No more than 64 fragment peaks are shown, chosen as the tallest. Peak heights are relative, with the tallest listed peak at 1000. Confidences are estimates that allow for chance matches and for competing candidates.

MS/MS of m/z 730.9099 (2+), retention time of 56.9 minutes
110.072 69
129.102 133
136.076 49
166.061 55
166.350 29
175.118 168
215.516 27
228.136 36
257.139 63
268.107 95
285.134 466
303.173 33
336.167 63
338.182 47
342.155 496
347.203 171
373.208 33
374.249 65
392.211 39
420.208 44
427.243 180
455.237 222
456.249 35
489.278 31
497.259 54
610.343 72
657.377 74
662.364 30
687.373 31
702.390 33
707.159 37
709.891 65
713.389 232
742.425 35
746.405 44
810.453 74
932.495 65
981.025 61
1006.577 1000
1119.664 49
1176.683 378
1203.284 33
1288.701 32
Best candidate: FHGLPVTVIGHQR
ID confidence: 99%
Modified residues: none
Monoisotopic mass: 1459.8048 Da
Backbone bonds with an ion: 9 of 12
Order not fixed by the main ion series: P5-V6, T7-V8, G10-H11
Marked peaks: 175.118 = y(1) +R | 303.173 = y(2) +Q | 497.259 = y(4) +GH | 610.343 = y(5) +I | 810.453 = y(7) +TV | 1006.577 = y(9) +PV | 1119.664 = y(10) +L | 1176.683 = y(11) +G | 657.377 = y(12)^2+ +H | 285.134 = b(2) +FH | 342.155 = b(3) +G | 455.237 = b(4) +L | 257.139 = a(2) | 427.243 = a(4) | 110.072 = imm H

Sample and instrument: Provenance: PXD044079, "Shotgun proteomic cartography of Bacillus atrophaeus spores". The sample originates from Bacillus atrophaeus ATCC 9372. Experimental condition: strain: ATCC 9372; material: spores; extract: SDS-PAGE single band, trypsin digest. Digestion enzyme: trypsin. Acquired on Q Exactive HF.